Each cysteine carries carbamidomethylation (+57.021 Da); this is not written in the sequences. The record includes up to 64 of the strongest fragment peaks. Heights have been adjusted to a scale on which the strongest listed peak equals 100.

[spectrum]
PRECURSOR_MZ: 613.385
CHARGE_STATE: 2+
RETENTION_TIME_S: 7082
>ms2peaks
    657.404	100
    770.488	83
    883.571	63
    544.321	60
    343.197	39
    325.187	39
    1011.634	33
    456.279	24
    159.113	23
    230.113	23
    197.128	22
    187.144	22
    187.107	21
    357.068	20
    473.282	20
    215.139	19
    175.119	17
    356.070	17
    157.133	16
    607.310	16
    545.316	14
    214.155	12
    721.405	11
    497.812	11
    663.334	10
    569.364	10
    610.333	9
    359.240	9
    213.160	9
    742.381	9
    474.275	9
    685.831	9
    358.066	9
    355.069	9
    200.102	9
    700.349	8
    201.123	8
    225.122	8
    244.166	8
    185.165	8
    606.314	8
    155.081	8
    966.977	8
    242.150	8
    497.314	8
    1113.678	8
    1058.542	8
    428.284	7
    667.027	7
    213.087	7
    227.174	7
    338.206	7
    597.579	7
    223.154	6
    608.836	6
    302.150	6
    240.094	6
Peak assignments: 175.119 y1 | 187.144 a2 | 197.128 b2-H2O | 214.155 int QL-CO | 215.139 b2 | 227.174 int LL | 230.113 int TQ | 242.150 int QL | 325.187 b3-H2O | 343.197 b3 | 359.240 y3 | 428.284 a4 | 456.279 b4 | 473.282 y4 | 544.321 y5 | 569.364 b5 | 657.404 y6 | 770.488 y7 | 883.571 y8 | 1011.634 y9
Ranking:
1. ITQLLLANALR [0.99]
Chemical formula: C55H100N16O15 | Calculated monoisotopic mass: 1224.7554 Da | Explained intensity: 63% | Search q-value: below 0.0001 | Protein: Probable 2,3-bisphosphoglycerate-independent phosphoglycerate mutase (apgM, O66820) | Location: 391-401 | Species: Aquifex aeolicus | Neutral mass: 1224.755 Da

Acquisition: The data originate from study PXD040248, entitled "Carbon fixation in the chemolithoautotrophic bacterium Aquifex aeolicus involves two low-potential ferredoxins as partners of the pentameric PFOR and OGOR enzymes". The biological source of the sample is Aquifex aeolicus. The sample: strain: VF5; material: cells; medium: SME mineral medium with H2/CO2 and thiosulfate; time: late exponential phase; extract: soluble fraction. Proteins were digested with trypsin. Fragmentation: HCD; instrument: Q Exactive.